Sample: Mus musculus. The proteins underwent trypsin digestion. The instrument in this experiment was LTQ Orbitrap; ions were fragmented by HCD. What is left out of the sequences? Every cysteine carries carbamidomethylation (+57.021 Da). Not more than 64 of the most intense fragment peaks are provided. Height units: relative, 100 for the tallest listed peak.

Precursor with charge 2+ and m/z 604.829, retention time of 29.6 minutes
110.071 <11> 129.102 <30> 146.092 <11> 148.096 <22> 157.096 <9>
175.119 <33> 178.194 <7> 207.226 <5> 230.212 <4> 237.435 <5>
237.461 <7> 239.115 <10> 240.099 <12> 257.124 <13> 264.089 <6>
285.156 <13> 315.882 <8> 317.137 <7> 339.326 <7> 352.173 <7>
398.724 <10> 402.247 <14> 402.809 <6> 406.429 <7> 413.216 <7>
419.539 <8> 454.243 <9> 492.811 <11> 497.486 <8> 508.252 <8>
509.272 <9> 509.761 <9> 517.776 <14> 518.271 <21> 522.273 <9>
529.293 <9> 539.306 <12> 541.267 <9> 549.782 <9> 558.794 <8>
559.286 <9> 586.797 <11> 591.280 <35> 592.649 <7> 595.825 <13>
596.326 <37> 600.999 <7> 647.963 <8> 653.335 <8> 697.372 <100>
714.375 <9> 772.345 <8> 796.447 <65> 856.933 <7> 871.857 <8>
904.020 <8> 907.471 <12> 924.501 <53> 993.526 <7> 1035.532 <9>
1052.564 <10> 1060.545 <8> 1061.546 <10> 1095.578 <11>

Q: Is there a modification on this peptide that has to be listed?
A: Negative.

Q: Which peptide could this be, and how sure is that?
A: {"GVQQVTGHGGLR": 0.99}

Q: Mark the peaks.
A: imm H (110.071), a2 (129.102), b2 (157.096), y1 (175.119), internal-QQ (257.124), b3 (285.156), y8^2+ (398.724), y4 (402.247), b4 (413.216), y9-NH3^2+ (454.243), b11^2+ (517.776), y10-NH3^2+ (518.271), y5-NH3 (522.273), y5 (539.306), p-H2O^2+ (595.825), y6 (596.326), b7-NH3 (653.335), y7 (697.372), y8 (796.447), y9-NH3 (907.471), y9 (924.501), y10-NH3 (1035.532), y10 (1052.564)

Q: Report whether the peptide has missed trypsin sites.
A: No.

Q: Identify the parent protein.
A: NADH dehydrogenase [ubiquinone] 1 alpha subcomplex subunit 12 (Ndufa12, Q7TMF3), residues 10 to 21.